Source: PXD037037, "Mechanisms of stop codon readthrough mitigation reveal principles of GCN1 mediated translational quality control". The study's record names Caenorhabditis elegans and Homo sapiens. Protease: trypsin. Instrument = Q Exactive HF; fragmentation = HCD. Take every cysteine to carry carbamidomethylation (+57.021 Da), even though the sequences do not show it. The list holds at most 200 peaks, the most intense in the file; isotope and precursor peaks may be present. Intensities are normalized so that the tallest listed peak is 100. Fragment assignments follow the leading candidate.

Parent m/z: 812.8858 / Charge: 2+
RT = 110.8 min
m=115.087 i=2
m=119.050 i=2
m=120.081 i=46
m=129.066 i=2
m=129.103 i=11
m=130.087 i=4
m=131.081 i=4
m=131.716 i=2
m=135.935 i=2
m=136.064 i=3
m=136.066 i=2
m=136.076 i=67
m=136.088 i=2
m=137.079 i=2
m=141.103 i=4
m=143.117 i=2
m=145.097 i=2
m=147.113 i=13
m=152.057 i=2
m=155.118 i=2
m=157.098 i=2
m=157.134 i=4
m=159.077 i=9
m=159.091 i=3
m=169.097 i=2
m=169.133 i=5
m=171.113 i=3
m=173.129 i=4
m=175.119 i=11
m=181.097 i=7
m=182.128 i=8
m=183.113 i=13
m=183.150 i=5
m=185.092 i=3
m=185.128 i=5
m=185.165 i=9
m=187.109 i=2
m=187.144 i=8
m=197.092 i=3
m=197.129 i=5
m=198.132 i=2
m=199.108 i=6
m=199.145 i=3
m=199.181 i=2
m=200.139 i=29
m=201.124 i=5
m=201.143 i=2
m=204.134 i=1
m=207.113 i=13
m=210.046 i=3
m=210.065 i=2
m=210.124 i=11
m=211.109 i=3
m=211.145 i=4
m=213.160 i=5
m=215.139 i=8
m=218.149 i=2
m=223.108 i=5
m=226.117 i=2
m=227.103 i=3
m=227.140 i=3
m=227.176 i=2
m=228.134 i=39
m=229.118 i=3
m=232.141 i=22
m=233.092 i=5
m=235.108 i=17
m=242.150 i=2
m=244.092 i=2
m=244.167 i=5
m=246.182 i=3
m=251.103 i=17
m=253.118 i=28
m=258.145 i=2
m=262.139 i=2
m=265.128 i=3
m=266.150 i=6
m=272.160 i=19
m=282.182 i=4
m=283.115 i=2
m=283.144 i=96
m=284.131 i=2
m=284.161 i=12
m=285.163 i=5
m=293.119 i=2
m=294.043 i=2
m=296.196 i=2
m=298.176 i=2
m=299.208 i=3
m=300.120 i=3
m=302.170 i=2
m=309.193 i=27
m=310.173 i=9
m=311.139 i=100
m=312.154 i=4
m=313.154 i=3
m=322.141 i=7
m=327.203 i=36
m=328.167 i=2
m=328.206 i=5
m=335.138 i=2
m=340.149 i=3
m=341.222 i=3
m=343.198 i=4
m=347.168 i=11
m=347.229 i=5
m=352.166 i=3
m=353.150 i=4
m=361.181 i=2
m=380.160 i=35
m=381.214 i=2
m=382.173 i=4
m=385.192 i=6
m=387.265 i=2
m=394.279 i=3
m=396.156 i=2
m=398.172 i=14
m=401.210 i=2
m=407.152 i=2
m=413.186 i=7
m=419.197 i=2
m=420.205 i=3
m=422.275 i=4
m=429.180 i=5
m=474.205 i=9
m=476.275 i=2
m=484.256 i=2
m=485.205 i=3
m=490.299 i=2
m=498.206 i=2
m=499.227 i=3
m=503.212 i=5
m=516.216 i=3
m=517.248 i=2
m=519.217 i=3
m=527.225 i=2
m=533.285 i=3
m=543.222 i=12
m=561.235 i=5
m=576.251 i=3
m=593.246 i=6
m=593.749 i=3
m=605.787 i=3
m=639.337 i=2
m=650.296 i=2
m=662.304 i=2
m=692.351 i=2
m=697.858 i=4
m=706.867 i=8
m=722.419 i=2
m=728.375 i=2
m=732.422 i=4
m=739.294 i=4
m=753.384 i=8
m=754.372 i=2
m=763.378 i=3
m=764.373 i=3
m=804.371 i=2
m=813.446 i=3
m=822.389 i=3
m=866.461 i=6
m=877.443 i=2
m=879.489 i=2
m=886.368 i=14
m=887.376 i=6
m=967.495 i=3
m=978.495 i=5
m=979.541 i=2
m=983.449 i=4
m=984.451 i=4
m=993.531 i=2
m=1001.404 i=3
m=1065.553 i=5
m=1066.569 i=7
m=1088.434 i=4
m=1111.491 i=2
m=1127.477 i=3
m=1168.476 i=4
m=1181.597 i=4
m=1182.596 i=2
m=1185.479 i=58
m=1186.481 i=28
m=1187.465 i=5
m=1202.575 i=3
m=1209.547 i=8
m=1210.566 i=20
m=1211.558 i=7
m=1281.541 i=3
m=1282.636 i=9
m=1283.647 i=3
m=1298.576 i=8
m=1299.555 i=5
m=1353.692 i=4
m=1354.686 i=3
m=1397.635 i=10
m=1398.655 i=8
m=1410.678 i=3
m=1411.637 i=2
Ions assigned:
m/z 175.12: y1
m/z 232.14: y2
m/z 347.17: y3
m/z 519.22: y5
m/z 739.29: y7
m/z 886.37: y8
m/z 1001.40: y9
m/z 1088.43: y10
m/z 1185.48: y11
m/z 593.25: y11++
m/z 1298.58: y12
m/z 1397.64: y13
m/z 228.13: b2
m/z 327.20: b3
m/z 1281.54: y12-NH3
m/z 210.12: b2-H2O
m/z 211.11: b2-NH3
m/z 309.19: b3-H2O
m/z 310.17: b3-NH3
m/z 422.28: b4-H2O
m/z 200.14: a2
m/z 299.21: a3
m/z 804.37: precursor-NH3++
m/z 298.18: int IPS
m/z 300.12: int PSD
m/z 120.08: immonium F
m/z 136.08: immonium Y
m/z 137.08: immonium Y 13C
m/z 201.14: a2 13C
m/z 328.21: b3 13C
m/z 593.75: y11++ 13C
m/z 887.38: y8 13C
m/z 1186.48: y11 13C
Potential peptides:
1. QVVIPSDFGYGDDGR (prob. 99%)
Elemental formula: C71H105N19O25 | Theoretical neutral mass: 1623.7529 Da | Cleavages seen: 11 of 14 | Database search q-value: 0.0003 | Protein: peptidylprolyl isomerase (fkb-5, Q95Q60) | Location: 261-275 | Organism: Caenorhabditis elegans | Precursor neutral mass: 1623.757 Da